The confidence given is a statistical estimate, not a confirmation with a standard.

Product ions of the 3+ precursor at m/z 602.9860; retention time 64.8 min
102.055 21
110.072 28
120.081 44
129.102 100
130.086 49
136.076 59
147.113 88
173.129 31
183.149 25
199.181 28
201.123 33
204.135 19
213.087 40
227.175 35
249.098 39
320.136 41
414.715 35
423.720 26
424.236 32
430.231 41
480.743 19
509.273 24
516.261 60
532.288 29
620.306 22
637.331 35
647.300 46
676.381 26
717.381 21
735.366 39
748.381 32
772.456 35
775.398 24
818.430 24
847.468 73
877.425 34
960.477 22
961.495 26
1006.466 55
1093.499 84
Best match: RMLDMKANPIQGFSAK
Chance of being right: 99%
Monoisotopic mass: 1805.9280 Da; Precursor mass error: +4.5 ppm; Intensity explained: 47%; Bonds covered: 9 of 15; Observed mass: 1805.936 Da; Residues the ladder does not order: R1-L3, P9-I10, G12-A15
Fragment ions:
129.102: y1-H2O
147.113: y1
847.468: y8
516.261: b4
130.086: y1-NH3
647.300: b5
120.081: imm(F)
414.715: b7-H2O++
637.331: y6
201.123: b3++
424.236: y8++
423.720: b7++
509.273: y5
775.398: b6
620.306: y6-NH3
960.477: b8
480.743: b8++

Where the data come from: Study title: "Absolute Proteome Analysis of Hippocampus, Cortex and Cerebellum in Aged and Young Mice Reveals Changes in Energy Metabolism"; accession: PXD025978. Species of origin: Mus musculus. Sample details: strain: C57BL/10J; extract: SDS lysate, MED FASP LysC and trypsin digest. Proteolysis: trypsin. MS/MS on Q Exactive HF, fragmentation by HCD.